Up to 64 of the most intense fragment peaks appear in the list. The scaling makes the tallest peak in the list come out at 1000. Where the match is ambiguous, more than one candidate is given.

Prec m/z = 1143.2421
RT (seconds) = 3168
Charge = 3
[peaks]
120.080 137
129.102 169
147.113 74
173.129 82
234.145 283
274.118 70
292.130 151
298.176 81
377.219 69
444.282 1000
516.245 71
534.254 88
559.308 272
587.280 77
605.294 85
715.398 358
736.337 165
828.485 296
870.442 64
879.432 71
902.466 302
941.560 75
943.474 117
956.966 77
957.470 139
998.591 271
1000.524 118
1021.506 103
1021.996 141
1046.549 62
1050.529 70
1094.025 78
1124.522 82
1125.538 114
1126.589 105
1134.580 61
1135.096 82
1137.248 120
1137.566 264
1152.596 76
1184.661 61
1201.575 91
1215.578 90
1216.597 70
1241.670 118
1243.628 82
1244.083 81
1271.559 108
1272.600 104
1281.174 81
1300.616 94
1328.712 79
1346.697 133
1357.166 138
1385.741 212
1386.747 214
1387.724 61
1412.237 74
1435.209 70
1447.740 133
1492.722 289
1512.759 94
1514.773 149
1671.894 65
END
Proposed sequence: FGSLEAMMKEFKAASQ(deam)GVEGSGWGILGVDPISK - 90%
Elemental formula: C153H239N37O48S2
Error: +6.0 ppm
Share of listed intensity explained: 77%
Protein: Superoxide dismutase (Amuc_1592, B2ULM5)
Taxon: Akkermansia muciniphila
Precursor neutral mass: 3426.704 Da
Annotated peaks: 147.113 is y1, 234.145 is y2, 444.282 is y4, 559.308 is y5, 715.398 is y7, 828.485 is y8, 941.560 is y9, 998.591 is y10, 1184.661 is y11, 1241.670 is y12, 1328.712 is y13, 1385.741 is y14, 1514.773 is y15, 1152.596 is y23^2+, 1281.174 is y25^2+, 1346.697 is y26^2+, 1447.740 is y28^2+, 292.130 is b3, 534.254 is b5, 605.294 is b6, 736.337 is b7, 1124.522 is b10, 1271.559 is b11, 879.432 is b16^2+, 957.470 is b18^2+, 1021.996 is b19^2+, 1094.025 is b21^2+, 1215.578 is b23^2+, 1244.083 is b24^2+, 1300.616 is b25^2+, 1357.166 is b26^2+, 1435.209 is b28^2+, 1492.722 is b29^2+, 129.102 is y1-18, 274.118 is b3-18, 516.245 is b5-18, 587.280 is b6-18, 1137.248 is precursor-18^3+, 1137.566 is precursor-17^3+, 298.176 is internal PIS, 120.080 is immonium F, 1386.747 is y14 isotope

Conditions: Sample origin: Akkermansia muciniphila ATCC BAA-835. Recorded for this sample: strain: MucT (ATCC BAA-835); material: cells; medium: basal medium; treatment: vehicle control; time: 21 h. Protease for the digest: trypsin. Note that the data were acquired on Orbitrap Exploris 480 with HCD fragmentation.